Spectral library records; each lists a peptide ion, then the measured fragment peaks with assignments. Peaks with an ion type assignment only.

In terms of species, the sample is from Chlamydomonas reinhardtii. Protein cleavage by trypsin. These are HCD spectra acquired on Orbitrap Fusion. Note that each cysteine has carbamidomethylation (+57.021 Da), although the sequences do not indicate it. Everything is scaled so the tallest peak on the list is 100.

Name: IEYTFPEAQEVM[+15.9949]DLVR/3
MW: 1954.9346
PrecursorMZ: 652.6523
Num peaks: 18
120.08 44 imm F
136.08 49 imm Y
175.12 39 y1
215.14 100 a2
243.13 79 b2
507.24 35 b4
538.77 52 y9²⁺
585.34 59 y5-CH4SO
636.30 49 b5-H2O
649.33 97 y5
654.31 46 b5
684.40 85 y6-CH4SO
748.40 62 y6
813.45 59 y7-CH4SO
1005.50 45 y8
1012.54 39 y9-CH4SO
1076.54 36 y9
1205.58 38 y10
Assignment confidence: 0.99

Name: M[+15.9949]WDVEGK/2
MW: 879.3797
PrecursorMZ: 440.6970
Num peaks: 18
129.10 51 y1-H2O
130.09 22 y1-NH3
147.11 32 y1
186.12 14 y2-H2O
187.11 13 y2-NH3
204.13 72 y2
306.13 32 a2
315.17 17 y3-H2O
333.18 18 y3
385.15 7 b3-CH4SO
408.70 100 prec-CH4SO²⁺
432.18 12 prec-NH3²⁺
432.25 19 y4
449.15 16 b3
529.26 8 y5-H2O
547.27 60 y5
613.26 9 b5-CH4SO
733.35 16 y6
Assignment confidence: 0.99

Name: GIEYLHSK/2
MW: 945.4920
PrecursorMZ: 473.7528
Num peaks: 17
110.07 8 imm H
129.10 26 y1-H2O
130.09 2 y1-NH3
136.08 15 imm Y
143.12 100 a2
147.11 24 y1
171.11 20 b2
234.14 5 y2
353.19 8 y3-H2O
371.20 17 y3
379.69 8 y6-H2O²⁺
388.70 6 y6²⁺
484.29 7 y4
629.34 5 y5-H2O
647.35 11 y5
758.38 10 y6-H2O
776.39 36 y6
Assignment confidence: 0.99